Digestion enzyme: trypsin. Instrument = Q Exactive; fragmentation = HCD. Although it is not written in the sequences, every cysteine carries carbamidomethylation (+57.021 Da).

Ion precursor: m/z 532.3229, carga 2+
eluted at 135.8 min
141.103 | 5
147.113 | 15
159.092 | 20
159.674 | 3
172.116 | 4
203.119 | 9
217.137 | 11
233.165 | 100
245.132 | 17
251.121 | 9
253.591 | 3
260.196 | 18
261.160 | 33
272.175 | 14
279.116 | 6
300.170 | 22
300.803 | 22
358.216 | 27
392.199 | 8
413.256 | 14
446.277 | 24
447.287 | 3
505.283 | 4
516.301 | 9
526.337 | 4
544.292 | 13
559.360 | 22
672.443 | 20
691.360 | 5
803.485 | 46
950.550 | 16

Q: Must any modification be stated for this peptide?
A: No.

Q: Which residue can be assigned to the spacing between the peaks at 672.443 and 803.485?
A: The residue mass of methionine (M) is 131.040, which matches the gap of 131.042.

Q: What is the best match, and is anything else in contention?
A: LFMILWLK
Assignment confidence: 99%

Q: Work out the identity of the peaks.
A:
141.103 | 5 [?]
147.113 | 15 [y1]
159.092 | 20 [immonium W]
159.674 | 3 [?]
172.116 | 4 [?]
203.119 | 9 [?]
217.137 | 11 [int. MI-CO]
233.165 | 100 [a2]
245.132 | 17 [int. MI]
251.121 | 9 [int. FM-CO]
253.591 | 3 [?]
260.196 | 18 [y2]
261.160 | 33 [b2]
272.175 | 14 [int. LW-CO]
279.116 | 6 [int. FM]
300.170 | 22 [int. LW]
300.803 | 22 [?]
358.216 | 27 [int. MIL]
392.199 | 8 [b3]
413.256 | 14 [int. ILW]
446.277 | 24 [y3]
447.287 | 3 [?]
505.283 | 4 [b4]
516.301 | 9 [?]
526.337 | 4 [int. ILWL]
544.292 | 13 [int. MILW]
559.360 | 22 [y4]
672.443 | 20 [y5]
691.360 | 5 [?]
803.485 | 46 [y6]
950.550 | 16 [y7]

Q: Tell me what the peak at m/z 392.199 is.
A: The identity of the m/z 392.199 peak is b3: the first 3 residues (LFM), charge 1+.

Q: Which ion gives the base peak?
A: The peak at m/z 233.165 is assigned to a2, which represents the first 2 residues (LF), charge 1+, minus CO.

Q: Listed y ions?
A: y1, y2, y3, y4, y5, y6 and y7.